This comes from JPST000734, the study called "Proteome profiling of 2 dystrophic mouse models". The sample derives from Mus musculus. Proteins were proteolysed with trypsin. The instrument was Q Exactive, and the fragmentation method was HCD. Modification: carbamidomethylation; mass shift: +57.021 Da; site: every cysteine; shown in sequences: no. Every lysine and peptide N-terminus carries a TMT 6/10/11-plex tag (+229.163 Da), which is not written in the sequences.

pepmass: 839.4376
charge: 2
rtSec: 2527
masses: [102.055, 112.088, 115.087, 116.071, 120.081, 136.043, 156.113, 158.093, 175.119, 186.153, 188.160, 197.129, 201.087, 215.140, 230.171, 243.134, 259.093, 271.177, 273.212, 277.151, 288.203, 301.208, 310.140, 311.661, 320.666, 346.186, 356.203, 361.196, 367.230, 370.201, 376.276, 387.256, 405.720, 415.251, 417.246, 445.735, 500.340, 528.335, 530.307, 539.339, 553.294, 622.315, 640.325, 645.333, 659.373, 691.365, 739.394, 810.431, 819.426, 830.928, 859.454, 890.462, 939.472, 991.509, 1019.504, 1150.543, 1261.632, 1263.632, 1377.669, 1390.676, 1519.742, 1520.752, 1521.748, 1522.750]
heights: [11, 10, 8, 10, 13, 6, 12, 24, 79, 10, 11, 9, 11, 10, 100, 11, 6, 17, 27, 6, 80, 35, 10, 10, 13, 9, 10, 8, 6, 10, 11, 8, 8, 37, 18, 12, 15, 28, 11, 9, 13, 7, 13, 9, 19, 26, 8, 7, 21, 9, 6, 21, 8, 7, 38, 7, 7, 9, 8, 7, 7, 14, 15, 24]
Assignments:
m/z 102.055: immonium E
m/z 112.088: immonium R-NH3
m/z 158.093: y(1)-NH3
m/z 175.119: y(1)
m/z 201.087: int AE
m/z 215.140: int EI-CO
m/z 230.171: intact tag
m/z 243.134: int EI
m/z 259.093: int EE
m/z 271.177: y(2)-NH3
m/z 273.212: a(1)
m/z 288.203: y(2)
m/z 301.208: b(1)
m/z 387.256: a(2)
m/z 415.251: b(2)
m/z 417.246: y(3)
m/z 500.340: a(3)
m/z 528.335: b(3)
m/z 659.373: y(5)
m/z 691.365: b(4)
m/z 819.426: b(5)
m/z 830.928: parent-NH3^2
m/z 859.454: y(7)
m/z 890.462: b(6)
m/z 991.509: a(7)
m/z 1019.504: b(7)
m/z 1150.543: y(9)
m/z 1261.632: b(9)
m/z 1263.632: y(10)
m/z 1377.669: y(11)
m/z 1390.676: b(10)
Peptide call: ANLM[Dioxidation]QAEIEELR - probable
PTMs: dioxidation on M4; Molecular formula: C67[13C]4H121N18[15N]O25S; Calculated monoisotopic mass: 1676.8606 Da; Precursor error: +0.0 ppm; Share of listed intensity explained: 68%; Cleavages seen: 10 of 11; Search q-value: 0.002; From protein: Myosin-4 (Myh4, Q5SX39); Location: 1682-1693